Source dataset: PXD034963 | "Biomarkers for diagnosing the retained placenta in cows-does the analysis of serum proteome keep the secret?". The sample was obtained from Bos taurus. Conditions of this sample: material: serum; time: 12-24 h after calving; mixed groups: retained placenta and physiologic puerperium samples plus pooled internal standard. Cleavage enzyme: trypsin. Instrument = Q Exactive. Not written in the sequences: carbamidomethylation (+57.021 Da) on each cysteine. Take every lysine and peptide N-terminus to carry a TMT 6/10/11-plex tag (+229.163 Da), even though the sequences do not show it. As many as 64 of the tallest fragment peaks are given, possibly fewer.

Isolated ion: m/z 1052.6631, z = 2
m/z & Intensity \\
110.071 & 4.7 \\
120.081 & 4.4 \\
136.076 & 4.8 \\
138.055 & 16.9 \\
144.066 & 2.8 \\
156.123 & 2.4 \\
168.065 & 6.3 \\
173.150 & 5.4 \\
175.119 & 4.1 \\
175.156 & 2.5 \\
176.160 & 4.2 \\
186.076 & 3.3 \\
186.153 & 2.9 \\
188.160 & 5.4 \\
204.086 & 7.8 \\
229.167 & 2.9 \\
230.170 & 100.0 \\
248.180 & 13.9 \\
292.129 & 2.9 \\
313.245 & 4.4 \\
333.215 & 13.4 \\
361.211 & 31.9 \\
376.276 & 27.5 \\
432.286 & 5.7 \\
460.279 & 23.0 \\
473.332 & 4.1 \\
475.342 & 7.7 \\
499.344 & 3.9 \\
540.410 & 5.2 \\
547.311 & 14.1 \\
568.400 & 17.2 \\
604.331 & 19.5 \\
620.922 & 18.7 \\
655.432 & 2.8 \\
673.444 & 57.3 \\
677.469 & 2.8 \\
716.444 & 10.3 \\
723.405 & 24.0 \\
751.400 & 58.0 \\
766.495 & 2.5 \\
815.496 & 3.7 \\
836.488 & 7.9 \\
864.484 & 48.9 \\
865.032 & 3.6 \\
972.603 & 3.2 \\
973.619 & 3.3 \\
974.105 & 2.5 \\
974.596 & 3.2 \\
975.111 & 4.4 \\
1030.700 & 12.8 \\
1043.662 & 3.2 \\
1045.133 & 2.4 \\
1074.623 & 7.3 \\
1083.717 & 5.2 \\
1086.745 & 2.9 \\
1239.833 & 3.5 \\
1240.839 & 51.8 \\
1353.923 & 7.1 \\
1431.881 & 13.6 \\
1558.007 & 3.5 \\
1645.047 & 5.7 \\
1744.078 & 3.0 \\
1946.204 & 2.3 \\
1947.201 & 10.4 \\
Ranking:
  MVSGFIPLKPTVK [99%]
Mods: only the fixed ones
Molecular formula: C91[13C]12H173N18[15N]3O22S
Calculated monoisotopic mass: 2103.3098 Da
Matched intensity: 80%
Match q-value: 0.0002
Protein match: Alpha-2-macroglobulin (A2M, Q7SIH1)
Observed mass: 2103.312 Da
Order not shown by the fragments: P7-L8, P10-T11
Ions assigned:
ion	m/z
y_1	376.28
y_2	475.34
y_4	673.44
y_5	1030.70
y_7	1240.84
y_7(2+)	620.92
y_8	1353.92
y_8(2+)	677.47
y_10	1558.01
y_11	1645.05
b_1	361.21
b_2	460.28
b_3	547.31
b_4	604.33
b_5	751.40
b_6	864.48
b_8	1074.62
b_9	1431.88
b_9(2+)	716.44
b_11(2+)	815.50
b_12(2+)	865.03
y_4-H2O	655.43
a_1	333.22
a_2	432.29
a_5	723.41
a_6	836.49
precursor-H2O(2+)	1043.66
SGF internal	292.13
PLK internal	568.40
immonium F	120.08
tag ion	230.17